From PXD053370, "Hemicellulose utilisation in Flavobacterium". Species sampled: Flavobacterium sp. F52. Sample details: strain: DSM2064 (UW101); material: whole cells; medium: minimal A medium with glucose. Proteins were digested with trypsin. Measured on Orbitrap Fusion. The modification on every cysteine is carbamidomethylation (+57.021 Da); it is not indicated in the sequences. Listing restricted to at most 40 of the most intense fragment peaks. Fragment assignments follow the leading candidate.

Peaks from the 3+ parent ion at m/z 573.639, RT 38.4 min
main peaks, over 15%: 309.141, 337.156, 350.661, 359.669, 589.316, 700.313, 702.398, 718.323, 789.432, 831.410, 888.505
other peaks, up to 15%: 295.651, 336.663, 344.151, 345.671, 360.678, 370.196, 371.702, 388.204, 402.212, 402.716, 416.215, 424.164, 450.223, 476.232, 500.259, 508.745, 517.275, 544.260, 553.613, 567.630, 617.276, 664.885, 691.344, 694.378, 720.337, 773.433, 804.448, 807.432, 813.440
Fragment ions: y4 (476.232), y5 +L (589.316), y6 +I (702.398), y7 +S (789.432), y8 +V (888.505), b3 +HLH (388.204), b5 +DN (617.276), b5++ (309.141), b6 +T (718.323), b6++ (359.669), b7 +L (831.410), b3-H2O (370.196), b6-H2O (700.313), b6-H2O++ (350.661), b9-H2O++ (500.259), precursor-H2O+++ (567.630)
ID: HLHDNTLVSILDDVK
Confidence in the match: 99%
Runners-up: none
Modified residues: none
Monoisotopic mass: 1717.8999 Da
Intensity explained: 70%
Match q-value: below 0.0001
Observed mass: 1717.895 Da